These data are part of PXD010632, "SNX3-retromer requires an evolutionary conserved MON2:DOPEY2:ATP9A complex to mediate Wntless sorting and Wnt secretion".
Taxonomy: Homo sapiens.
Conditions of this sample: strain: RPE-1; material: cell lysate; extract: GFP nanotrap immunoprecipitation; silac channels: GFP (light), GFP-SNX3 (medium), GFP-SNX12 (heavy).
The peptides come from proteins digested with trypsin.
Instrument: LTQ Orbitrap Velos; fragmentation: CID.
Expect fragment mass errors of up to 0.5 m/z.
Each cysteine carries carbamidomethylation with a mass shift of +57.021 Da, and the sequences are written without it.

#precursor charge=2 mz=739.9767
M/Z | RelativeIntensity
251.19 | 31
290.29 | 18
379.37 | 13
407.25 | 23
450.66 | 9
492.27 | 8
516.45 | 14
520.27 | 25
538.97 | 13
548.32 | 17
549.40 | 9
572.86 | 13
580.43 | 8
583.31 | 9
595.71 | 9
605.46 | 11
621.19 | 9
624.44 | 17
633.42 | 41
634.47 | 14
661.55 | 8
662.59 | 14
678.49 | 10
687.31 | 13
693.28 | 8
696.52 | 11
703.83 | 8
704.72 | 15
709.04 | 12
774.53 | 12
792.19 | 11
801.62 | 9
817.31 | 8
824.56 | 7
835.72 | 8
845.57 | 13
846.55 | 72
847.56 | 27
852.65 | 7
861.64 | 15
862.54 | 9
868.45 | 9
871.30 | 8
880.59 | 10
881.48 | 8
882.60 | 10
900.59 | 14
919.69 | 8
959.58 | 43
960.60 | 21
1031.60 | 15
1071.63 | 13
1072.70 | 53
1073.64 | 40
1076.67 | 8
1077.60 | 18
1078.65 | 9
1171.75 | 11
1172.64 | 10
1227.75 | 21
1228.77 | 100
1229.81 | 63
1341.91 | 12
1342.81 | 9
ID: HLGVILPAVMLALK[+4.0251]
Estimated probability: 0.99
Elemental formula: C70H119[2H]4N17O15S; Monoisotopic mass: 1477.9356 Da; Precursor mass error: +2.2 ppm; Share of listed intensity explained: 63%; Bond coverage: 10 of 13; Protein: Stalled ribosome sensor GCN1 (GCN1, Q92616); Taxon: Homo sapiens; Order not shown by the fragments: P7-A8, A12-K14
Peak labels:
b2: 251.19
b4: 407.25
a5: 492.27
b10++: 516.45
b5: 520.27
b11++: 572.86
a6: 605.46
b6: 633.42
b6 isotope: 634.47
y6-NH3: 661.55
y6: 678.49
b8: 801.62
y8: 846.55
y8 isotope: 847.56
b9-H2O: 882.60
b9: 900.59
y9: 959.58
y9 isotope: 960.60
b10: 1031.60
y10: 1072.70
y10 isotope: 1073.64
y11: 1171.75
y11 isotope: 1172.64
y12: 1228.77
y12 isotope: 1229.81
y13: 1341.91
y13 isotope: 1342.81